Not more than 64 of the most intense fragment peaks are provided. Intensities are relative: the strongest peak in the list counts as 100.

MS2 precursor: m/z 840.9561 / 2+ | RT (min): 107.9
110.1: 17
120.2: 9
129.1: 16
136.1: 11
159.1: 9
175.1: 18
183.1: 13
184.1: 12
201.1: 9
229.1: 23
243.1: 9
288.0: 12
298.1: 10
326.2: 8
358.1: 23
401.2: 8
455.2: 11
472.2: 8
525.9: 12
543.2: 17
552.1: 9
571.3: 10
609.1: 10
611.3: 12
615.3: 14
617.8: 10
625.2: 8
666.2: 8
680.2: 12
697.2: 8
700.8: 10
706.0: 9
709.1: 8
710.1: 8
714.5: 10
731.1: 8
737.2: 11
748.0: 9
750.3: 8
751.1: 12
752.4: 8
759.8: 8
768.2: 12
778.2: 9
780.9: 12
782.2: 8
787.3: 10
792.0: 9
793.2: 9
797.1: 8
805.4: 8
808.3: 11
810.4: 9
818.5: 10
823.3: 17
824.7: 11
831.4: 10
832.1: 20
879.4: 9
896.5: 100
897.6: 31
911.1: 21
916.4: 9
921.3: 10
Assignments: y1 +R (175.1); y2 +I (288.0); y3 +L (401.2); y5 +TL (615.3); y8 +PAI (896.5); b2 +(cam)-GN (229.1); b3 +E (358.1); b4 +N (472.2); b5 +A (543.2); b7-NH3 (697.2); b8-NH3 (768.2); a2 (201.1); precursor-H2O(2+) (832.1); y8 13C (897.6)
Ranking: {"(cam)-GNENANGAPAITLLIR": "likely, 75%"}
Observed mass: 1679.898 Da

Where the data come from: The protease here was trypsin. Tandem mass spectra were obtained by HCD. Fragment m/z values are accurate only to about 0.5.